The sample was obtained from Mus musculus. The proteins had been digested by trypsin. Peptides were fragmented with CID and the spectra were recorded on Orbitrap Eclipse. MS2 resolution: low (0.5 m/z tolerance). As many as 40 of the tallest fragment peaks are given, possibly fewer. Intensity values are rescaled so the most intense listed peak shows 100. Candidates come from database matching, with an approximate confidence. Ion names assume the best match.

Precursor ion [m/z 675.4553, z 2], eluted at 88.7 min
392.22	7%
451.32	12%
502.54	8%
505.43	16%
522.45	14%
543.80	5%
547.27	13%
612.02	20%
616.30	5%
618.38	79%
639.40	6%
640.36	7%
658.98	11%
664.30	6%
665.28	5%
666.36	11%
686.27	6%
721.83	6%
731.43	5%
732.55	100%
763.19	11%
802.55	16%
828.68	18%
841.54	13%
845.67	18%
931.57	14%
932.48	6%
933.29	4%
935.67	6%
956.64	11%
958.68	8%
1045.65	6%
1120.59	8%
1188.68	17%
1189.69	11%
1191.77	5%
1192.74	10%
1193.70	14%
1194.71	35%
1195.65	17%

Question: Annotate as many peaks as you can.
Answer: y1 +K[TMTpro] at 451.32; y2 +A at 522.45; y4 +PI at 732.55; y5 +L at 845.67; y6 +L at 958.68; b1 +[TMTpro]-S at 392.22; b2 +L at 505.43; b3 +L at 618.38; b5 +PI at 828.68; precursor-H2O++ at 666.36

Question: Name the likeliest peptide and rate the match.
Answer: {"[TMTpro]-SLLPIAK[TMTpro]": "98%"}

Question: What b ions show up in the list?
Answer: b1, b2, b3 and b5.

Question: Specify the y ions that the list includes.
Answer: y1, y2, y4, y5 and y6.

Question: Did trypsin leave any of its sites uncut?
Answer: Missed sites: 0.